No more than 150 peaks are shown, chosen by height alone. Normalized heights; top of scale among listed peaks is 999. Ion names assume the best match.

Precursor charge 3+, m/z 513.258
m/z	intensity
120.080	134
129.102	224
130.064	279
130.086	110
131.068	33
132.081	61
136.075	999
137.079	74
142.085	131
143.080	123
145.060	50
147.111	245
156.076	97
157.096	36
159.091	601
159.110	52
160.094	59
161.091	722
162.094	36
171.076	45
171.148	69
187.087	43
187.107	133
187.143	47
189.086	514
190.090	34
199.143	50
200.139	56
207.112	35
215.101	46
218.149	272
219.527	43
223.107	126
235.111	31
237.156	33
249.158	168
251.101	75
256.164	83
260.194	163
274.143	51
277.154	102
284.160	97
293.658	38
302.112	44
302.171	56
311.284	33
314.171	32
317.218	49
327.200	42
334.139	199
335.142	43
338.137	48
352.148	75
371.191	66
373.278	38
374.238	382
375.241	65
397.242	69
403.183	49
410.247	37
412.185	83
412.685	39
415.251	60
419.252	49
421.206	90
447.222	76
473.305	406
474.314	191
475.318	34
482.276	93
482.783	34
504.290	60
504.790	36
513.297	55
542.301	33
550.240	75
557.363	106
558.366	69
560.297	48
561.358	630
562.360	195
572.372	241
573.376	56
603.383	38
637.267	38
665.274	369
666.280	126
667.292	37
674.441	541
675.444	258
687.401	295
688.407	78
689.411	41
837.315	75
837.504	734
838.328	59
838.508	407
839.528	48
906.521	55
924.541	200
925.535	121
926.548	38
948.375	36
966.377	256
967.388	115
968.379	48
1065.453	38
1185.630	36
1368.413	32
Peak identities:
147.111 y1 +K
218.149 y2 +A
317.218 y3 +V
159.110 y3++
374.238 y4 +G
473.305 y5 +V
237.156 y5++
572.372 y6 +V
687.401 y7 +D
421.206 b3 +K(+58.01)SF
550.240 b4 +E
665.274 b5 +D
966.377 b7 +WD
1065.453 b8 +V
129.102 y1-H2O
130.086 y1-NH3
200.139 y2-H2O
948.375 b7-H2O
256.164 internal VVG
314.171 internal DVV
327.200 internal VGVA
371.191 internal DVVG
120.080 imm F
159.091 imm W
160.094 imm W 13C
375.241 y4 13C
573.376 y6 13C
666.280 b5 13C
688.407 y7 13C
689.411 y7 13C2
967.388 b7 13C
Top candidate: K(+58.01)SFEDWDVVGVAK, moderate
Precursor neutral mass: 1536.752 Da

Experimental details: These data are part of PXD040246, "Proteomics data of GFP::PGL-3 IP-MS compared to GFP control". Biological source: Caenorhabditis elegans. The sample: material: embryos; treatment: heat stress (26 °C); extract: GFP-Trap immunoprecipitation. The proteins were cleaved with trypsin. Recorded with HCD fragmentation (instrument: Orbitrap Exploris 480).